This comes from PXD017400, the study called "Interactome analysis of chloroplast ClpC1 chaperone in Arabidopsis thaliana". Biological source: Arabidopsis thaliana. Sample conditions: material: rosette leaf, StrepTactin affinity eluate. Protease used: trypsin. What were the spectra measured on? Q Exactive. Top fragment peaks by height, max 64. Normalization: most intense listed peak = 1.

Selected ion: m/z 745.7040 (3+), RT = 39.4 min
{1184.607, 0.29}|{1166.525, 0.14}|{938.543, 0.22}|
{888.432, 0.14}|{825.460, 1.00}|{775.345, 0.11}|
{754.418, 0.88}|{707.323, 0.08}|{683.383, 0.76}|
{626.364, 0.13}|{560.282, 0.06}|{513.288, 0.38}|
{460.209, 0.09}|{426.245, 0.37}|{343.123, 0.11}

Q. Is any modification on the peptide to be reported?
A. No, none to report.

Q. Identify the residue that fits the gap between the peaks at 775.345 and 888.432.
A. That is a gap of 113.087, so it matches leucine or isoleucine (L/I) (residue mass 113.084).

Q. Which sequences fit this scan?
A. DTSGVSEVIYDMIAAGLSPGPR
Confidence: 99%
Also possible: none found

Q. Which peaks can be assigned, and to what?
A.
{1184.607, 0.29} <y12+>|{1166.525, 0.14} <b11+>|{938.543, 0.22} <y10+>|
{888.432, 0.14} <b9+>|{825.460, 1.00} <y9+>|{775.345, 0.11} <b8+>|
{754.418, 0.88} <y8+>|{707.323, 0.08} <none>|{683.383, 0.76} <y7+>|
{626.364, 0.13} <y6+>|{560.282, 0.06} <none>|{513.288, 0.38} <y5+>|
{460.209, 0.09} <b5+>|{426.245, 0.37} <y4+>|{343.123, 0.11} <b4-H2O+>

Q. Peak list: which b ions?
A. b5, b8, b9 and b11.

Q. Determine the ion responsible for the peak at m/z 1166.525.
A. Peak at m/z 1166.525, assigned b11+: the first 11 residues (DTSGVSEVIYD), charge 1+.

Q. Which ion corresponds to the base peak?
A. m/z 825.460 is y9+: the last 9 residues (AAGLSPGPR), charge 1+.

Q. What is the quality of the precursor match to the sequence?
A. The theoretical m/z is 745.7036, which gives an error of +0.6 ppm.